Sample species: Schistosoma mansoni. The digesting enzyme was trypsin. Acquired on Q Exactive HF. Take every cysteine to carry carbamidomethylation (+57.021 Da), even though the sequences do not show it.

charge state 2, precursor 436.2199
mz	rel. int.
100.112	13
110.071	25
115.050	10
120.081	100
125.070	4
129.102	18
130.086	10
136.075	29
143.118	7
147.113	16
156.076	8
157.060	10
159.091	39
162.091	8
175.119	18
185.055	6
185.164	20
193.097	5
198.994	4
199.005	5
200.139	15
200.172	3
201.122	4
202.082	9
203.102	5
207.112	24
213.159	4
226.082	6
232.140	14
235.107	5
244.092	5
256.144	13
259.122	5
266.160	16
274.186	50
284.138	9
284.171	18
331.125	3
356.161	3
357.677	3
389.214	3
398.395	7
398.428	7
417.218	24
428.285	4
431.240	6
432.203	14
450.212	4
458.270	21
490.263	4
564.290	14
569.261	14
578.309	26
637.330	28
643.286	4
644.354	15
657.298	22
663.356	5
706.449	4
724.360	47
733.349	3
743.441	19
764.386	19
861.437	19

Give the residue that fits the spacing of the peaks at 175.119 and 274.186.
The gap comes to 99.067. The residue that fits is valine (V), residue mass 99.068.

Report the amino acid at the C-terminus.
That is arginine (R).

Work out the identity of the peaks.
120.08,imm. F
274.19,y2
724.36,y6
637.33,y5
207.11,a2
175.12,y1
235.11,b2
490.26,y4
389.21,y3

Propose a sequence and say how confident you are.
- FSFTDVR (confidence 99%)
Likely also present: SNENPWFFHK (3+, m/z 435.87): y1 147.11, b2 202.08, y2 284.17, b3 331.13, y3 431.24, y4 578.31, y5 764.39, y6 861.44